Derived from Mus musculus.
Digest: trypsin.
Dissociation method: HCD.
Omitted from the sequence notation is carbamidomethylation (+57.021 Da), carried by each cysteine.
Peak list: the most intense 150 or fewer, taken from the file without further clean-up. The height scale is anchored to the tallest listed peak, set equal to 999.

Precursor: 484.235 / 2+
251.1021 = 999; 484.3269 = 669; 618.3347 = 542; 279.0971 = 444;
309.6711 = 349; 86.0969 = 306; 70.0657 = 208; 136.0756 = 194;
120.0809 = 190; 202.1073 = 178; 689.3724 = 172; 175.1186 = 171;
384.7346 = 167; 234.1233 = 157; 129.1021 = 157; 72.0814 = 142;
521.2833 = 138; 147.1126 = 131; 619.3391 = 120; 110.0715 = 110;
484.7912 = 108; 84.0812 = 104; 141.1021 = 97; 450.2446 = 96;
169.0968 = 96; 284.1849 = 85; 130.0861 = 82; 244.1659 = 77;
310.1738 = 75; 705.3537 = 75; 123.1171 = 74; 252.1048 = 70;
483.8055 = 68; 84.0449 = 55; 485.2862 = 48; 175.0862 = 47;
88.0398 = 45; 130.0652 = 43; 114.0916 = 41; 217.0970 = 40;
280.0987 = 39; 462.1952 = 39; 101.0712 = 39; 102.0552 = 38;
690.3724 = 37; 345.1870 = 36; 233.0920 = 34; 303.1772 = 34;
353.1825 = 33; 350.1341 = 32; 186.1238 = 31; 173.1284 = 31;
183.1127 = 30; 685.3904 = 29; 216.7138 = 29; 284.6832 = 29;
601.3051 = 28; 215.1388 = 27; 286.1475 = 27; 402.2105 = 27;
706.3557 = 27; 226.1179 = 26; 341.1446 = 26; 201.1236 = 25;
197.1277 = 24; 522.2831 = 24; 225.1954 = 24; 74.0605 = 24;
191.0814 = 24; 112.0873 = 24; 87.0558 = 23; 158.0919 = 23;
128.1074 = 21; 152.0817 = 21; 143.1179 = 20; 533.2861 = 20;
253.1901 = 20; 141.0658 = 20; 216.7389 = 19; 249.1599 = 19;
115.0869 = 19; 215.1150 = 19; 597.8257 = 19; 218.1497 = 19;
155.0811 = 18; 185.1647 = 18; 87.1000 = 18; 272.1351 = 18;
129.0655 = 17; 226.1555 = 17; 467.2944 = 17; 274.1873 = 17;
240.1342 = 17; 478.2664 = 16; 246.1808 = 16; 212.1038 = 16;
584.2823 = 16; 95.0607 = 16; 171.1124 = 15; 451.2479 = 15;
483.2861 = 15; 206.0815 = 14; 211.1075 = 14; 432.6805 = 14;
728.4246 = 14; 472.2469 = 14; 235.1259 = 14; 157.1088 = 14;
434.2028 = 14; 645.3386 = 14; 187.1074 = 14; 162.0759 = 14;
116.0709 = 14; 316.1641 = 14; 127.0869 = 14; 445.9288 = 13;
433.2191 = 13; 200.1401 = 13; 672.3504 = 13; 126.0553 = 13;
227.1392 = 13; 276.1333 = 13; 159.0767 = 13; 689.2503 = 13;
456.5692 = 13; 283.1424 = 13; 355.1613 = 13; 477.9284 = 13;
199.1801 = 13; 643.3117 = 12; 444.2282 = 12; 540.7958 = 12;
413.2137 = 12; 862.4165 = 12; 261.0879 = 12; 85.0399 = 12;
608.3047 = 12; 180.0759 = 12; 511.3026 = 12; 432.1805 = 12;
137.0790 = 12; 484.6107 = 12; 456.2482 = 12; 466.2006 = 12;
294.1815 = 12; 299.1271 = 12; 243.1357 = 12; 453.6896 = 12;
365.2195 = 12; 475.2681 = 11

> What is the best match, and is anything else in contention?
DYAPAFQR
How sure: secure, 99%

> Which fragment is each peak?
m/z 70.0657: imm P
m/z 84.0449: imm Q-NH3
m/z 88.0398: a1
m/z 101.0712: imm Q
m/z 112.0873: imm R-NH3
m/z 120.0809: imm F
m/z 136.0756: imm Y
m/z 137.0790: imm Y isotope
m/z 141.1021: internal-AP-CO
m/z 157.1088: y1-H2O
m/z 158.0919: y1-NH3
m/z 169.0968: internal-AP
m/z 175.1186: y1
m/z 240.1342: internal-APA
m/z 251.1021: a2
m/z 252.1048: a2 isotope
m/z 261.0879: b2-H2O
m/z 276.1333: internal-FQ
m/z 279.0971: b2
m/z 280.0987: b2 isotope
m/z 286.1475: y2-NH3
m/z 303.1772: y2
m/z 309.6711: y5^2
m/z 310.1738: y5^2 isotope
m/z 316.1641: internal-PAF
m/z 345.1870: y6^2
m/z 350.1341: b3
m/z 433.2191: y3-NH3
m/z 450.2446: y3
m/z 451.2479: y3 isotope
m/z 521.2833: y4
m/z 522.2831: y4 isotope
m/z 601.3051: y5-NH3
m/z 618.3347: y5
m/z 619.3391: y5 isotope
m/z 672.3504: y6-NH3
m/z 689.3724: y6
m/z 690.3724: y6 isotope

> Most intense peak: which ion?
The signal at m/z 251.1021 corresponds to a2, namely the first 2 residues (DY), charge 1+, minus CO.

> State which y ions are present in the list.
y1, y2, y3, y4, y5 and y6.

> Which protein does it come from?
Galactose-3-O-sulfotransferase 2 (Gal3st2, Q6XQH0), residues 153 to 160; the same sequence is also encoded elsewhere (other genes: 3).

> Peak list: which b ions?
b2 and b3.